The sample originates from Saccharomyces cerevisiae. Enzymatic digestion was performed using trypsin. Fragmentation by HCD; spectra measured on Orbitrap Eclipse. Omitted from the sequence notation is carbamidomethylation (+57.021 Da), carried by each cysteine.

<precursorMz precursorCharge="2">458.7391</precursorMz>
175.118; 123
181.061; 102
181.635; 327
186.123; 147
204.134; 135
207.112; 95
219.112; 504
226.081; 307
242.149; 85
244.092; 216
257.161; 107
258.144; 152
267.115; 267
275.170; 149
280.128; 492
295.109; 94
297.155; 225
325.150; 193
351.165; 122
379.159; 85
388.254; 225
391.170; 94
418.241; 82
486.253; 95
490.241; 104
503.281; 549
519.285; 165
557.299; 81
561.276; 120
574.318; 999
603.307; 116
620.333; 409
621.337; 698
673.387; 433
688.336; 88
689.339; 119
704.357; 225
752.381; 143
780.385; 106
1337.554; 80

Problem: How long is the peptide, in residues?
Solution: Peptide length = 8 residues.

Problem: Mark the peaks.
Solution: y2 (275.170), y3 (388.254), y4 (503.281), y5 (574.318), y6 (673.387), b2 (244.092), y2-H2O (257.161), y2-NH3 (258.144), y4-NH3 (486.253), b2-H2O (226.081), b3-H2O (325.150)

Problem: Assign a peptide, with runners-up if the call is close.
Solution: ENVADLQK
Reliability: confident

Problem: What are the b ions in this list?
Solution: b2.

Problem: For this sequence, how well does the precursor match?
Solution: Since the calculated m/z is 458.7404, the error works out to -2.7 ppm.